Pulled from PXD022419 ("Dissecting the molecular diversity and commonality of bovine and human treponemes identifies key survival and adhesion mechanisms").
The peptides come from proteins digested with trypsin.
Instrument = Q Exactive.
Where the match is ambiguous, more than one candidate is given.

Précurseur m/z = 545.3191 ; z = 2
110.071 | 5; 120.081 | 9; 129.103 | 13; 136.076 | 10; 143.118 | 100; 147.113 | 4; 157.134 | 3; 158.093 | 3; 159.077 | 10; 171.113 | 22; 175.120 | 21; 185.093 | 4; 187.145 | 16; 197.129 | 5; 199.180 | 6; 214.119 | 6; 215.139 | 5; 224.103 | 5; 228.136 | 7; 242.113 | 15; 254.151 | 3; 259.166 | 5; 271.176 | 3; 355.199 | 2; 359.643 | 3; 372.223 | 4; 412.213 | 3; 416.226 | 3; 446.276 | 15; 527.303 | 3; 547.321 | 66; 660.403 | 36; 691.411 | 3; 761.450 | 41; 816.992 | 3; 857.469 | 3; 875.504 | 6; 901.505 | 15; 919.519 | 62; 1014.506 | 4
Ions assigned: {"175.12": "y1", "446.28": "y4", "547.32": "y5", "660.40": "y6", "761.45": "y7", "919.52": "y9", "171.11": "b2", "228.14": "b3", "158.09": "y1-17", "271.18": "y2-17", "372.22": "y3-17", "901.51": "y9-18", "412.21": "b5-18", "143.12": "a2", "159.08": "int. GT", "187.15": "int. TI-28", "197.13": "int. TI-18", "215.14": "int. TI"}
Rank 1: GIGTTITGTLR
Certainty: 0.99
Mods: none
Calculated monoisotopic mass: 1088.6190 Da
Mass error: +4.3 ppm
Matched intensity: 79%